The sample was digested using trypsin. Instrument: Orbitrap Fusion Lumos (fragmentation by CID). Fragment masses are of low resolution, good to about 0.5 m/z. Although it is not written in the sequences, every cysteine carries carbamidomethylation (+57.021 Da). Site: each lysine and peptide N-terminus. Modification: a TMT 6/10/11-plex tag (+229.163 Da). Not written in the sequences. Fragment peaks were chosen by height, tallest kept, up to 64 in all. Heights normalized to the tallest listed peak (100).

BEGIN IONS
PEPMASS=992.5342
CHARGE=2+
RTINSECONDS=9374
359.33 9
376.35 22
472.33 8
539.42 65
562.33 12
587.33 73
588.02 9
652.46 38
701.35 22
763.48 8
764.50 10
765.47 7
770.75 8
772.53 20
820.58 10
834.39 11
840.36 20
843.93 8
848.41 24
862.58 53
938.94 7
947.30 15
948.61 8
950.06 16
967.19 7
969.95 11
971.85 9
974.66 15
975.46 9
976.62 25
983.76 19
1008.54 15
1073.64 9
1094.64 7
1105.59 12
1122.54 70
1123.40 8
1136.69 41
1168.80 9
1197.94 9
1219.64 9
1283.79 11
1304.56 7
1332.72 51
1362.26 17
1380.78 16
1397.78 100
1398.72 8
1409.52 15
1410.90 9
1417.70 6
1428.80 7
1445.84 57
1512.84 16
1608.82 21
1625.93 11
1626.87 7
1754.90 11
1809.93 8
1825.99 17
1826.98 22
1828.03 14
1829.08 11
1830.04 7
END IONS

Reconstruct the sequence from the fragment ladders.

The precursor appears at m/z 992.5342 with charge 2+; its neutral mass is 1983.054 Da.

For the y series, read from the C-terminus and start from water plus a proton (19.018):
y1 376.35: +357.33 = K(+229.16)
y2 539.42: +163.07 = Y
y3 652.46: +113.04 = L/I
y5 862.58: +210.12 = a gap that fits L/I + P (order open)
y6 976.62: +114.04 = N
y7 1136.69: +160.07 = C(+57.02)
y8 1283.79: +147.10 = F
y9 1397.78: +113.99 = N
y10 1512.84: +115.06 = D
y11 1625.93: +113.09 = L/I
MH+ minus the last y ion: 358.13 = E with the terminal +229.16

b ions in order from the N-terminus, measured from a proton (1.007):
b1 359.33: +358.32 = E with the terminal +229.16
b2 472.33: +113.00 = L/I
b3 587.33: +115.00 = D
b4 701.35: +114.02 = N
b5 848.41: +147.06 = F
b6 1008.54: +160.13 = C(+57.02)
b7 1122.54: +114.00 = N
b8 1219.64: +97.10 = P
b9 1332.72: +113.08 = L/I
b10 1445.84: +113.12 = L/I
b11 1608.82: +162.98 = Y
Delta mass, final b ion to full peptide (MH+ minus water): 357.23 = K(+229.16)

Peptide match ELDNFCNPIIYK; calc. mass 1983.054 Da. Note that the steps do not separate L from I.

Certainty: 99%
Ion assignments: {"1397.78": "y9", "587.33": "b3", "1122.54": "b7", "539.42": "y2", "1445.84": "b10", "862.58": "y5", "1332.72": "b9", "1136.69": "y7", "652.46": "y3", "976.62": "y6", "848.41": "b5", "376.35": "y1", "701.35": "b4", "1608.82": "b11", "983.76": "parent-18(2+)", "1512.84": "y10", "1380.78": "y9-17", "1008.54": "b6", "1105.59": "b7-17", "1283.79": "y8", "1625.93": "y11", "1219.64": "b8", "359.33": "b1", "1398.72": "y9 isotope", "1123.40": "b7 isotope", "472.33": "b2", "1626.87": "y11 isotope", "1428.80": "b10-17", "1094.64": "a7", "1304.56": "a9", "1417.70": "a10"}